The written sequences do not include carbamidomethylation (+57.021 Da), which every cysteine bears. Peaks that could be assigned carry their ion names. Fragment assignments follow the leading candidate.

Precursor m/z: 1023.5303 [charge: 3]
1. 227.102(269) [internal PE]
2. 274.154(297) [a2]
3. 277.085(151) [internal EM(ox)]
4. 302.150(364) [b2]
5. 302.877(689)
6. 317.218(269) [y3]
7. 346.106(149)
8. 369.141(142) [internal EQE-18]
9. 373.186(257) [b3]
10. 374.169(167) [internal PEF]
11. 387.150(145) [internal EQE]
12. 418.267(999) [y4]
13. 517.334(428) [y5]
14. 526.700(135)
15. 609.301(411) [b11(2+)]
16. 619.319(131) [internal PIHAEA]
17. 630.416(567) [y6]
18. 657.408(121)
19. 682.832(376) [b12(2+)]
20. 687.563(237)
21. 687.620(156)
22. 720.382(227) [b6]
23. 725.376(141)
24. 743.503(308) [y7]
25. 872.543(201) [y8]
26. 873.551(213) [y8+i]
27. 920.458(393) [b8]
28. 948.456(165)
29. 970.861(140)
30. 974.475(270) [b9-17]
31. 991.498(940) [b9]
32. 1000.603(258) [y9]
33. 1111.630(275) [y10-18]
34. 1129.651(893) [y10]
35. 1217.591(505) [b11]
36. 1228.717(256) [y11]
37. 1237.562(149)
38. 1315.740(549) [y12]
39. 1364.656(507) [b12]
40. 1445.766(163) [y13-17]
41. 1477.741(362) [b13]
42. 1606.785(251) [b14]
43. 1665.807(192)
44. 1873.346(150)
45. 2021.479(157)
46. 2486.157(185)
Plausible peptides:
1. (+26)-QFAPIHAEAPEFIEM(ox)SVEQEILVTGIK (0.90)
Modifications: an acetaldehyde adduct on the N-terminus and oxidation on M15
Monoisotopic mass: 3067.5576 Da
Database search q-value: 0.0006
Organism: Mus musculus

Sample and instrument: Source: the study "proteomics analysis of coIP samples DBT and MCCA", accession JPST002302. Sample organism: Mus musculus. The sample: treatment: IgG control pull-down. Proteolysis: trypsin. The mass spectrometer used was Q Exactive, with HCD as the fragmentation method.